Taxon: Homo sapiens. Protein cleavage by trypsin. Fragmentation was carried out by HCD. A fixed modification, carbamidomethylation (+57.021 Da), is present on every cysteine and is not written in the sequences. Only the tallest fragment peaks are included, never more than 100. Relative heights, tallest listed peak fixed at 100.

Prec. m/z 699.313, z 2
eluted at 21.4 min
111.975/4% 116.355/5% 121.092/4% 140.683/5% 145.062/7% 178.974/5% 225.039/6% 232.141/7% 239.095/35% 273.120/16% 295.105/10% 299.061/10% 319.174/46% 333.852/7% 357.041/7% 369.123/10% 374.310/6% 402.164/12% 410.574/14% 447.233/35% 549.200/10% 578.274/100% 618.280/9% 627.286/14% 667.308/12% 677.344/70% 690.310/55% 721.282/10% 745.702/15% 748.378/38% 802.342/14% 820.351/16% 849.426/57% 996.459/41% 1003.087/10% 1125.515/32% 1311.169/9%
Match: SGQEM[Oxidation]TAVMQSGR
Assignment confidence: almost certain, 99%
PTMs: oxidation on M5 | Calculated mass: 1396.6075 Da | Share of listed intensity explained: 77% | Protein: Transmembrane and coiled-coil domains protein 1 (TMCC1, O94876) | Residues: 141-153 | Neutral mass: 1396.611 Da
Identified fragments: {"y2+": 232.141, "y3+": 319.174, "y4+": 447.233, "y5+": 578.274, "y6+": 677.344, "y7+": 748.378, "y8+": 849.426, "y9+": 996.459, "y10+": 1125.515, "y11++": 627.286, "b2+": 145.062, "b3+": 273.120, "b4+": 402.164, "b5+": 549.200, "b7+": 721.282, "b8+": 820.351, "y11-H2O++": 618.280, "b8-H2O+": 802.342, "precursor-H2O++": 690.310}